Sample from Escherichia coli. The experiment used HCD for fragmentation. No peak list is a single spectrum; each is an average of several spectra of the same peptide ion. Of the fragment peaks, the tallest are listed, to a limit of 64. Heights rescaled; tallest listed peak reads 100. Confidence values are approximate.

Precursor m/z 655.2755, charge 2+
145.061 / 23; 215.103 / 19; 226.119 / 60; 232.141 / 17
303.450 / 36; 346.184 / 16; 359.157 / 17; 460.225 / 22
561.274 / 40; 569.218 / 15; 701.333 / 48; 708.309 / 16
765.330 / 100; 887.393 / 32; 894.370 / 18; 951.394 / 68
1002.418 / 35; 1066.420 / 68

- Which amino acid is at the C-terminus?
  It is arginine (R).

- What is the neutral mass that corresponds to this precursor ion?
  First m/z − 1.00728, then × 2: 1308.536 Da.

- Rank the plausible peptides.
    GSVDGEGM(ox)TNNGR	almost certain, 99%

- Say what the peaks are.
  765.330 (y7), 951.394 (y9), 1066.420 (y10), 226.119 (b3-H2O), 701.333 (y7-CH4SO), 561.274 (y5), 1002.418 (y10-CH4SO), 887.393 (y9-CH4SO), 145.061 (b2), 460.225 (y4), 215.103 (int VD), 894.370 (y8), 359.157 (b4), 232.141 (y2), 346.184 (y3), 708.309 (y6)

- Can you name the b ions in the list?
  b2 and b4.

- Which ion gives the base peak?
  For m/z 765.330, the assignment is y7: the last 7 residues (GMTNNGR), charge 1+.